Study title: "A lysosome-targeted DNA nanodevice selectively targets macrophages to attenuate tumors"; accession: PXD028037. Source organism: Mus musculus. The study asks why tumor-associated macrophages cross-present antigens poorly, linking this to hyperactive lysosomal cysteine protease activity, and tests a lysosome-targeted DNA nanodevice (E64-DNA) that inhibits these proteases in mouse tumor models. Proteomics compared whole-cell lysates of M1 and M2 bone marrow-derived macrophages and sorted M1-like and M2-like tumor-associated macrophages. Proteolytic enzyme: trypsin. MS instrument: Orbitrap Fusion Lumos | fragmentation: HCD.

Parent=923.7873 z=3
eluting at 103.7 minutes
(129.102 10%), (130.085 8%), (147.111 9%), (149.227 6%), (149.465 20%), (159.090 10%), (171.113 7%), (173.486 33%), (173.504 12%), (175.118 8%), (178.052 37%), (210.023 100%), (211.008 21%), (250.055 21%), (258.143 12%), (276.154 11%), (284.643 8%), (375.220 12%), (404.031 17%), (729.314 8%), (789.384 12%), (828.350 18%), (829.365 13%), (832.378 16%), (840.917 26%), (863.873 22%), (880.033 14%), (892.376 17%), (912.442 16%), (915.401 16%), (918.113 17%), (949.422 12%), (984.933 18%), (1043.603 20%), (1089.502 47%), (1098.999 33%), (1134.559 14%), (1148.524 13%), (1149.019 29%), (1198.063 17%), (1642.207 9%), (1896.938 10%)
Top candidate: MRGETTLWNPGC[Carbamidomethyl]DHAGIATQVVVEK, 0.90
Mods: carbamidomethylation on C12 | Elemental formula: C118H189N35O38S2 | Share of listed intensity explained: 44% | Backbone bonds with an ion: 10 of 24 | Protein match: Valine--tRNA ligase (Vars1, Q9Z1Q9) | Protein's organism: Mus musculus | Precursor neutral mass: 2768.340 Da | Order not shown by the fragments: M1-L7, W8-N9, P10-H14, I17-Q20
Peak assignments:
129.10 y1-H2O+
130.09 y1-NH3+
147.11 y1+
159.09 imm. W
258.14 y2-H2O+
276.15 y2+
375.22 y3+
789.38 b7+
828.35 b14++
840.92 y16++
863.87 b15++
892.38 b16++
918.11 precursor-NH3+++
1043.60 y10+
1089.50 b9+
1099.00 b20++
1148.52 b21++
1149.02 b21++ M+1
1198.06 b22++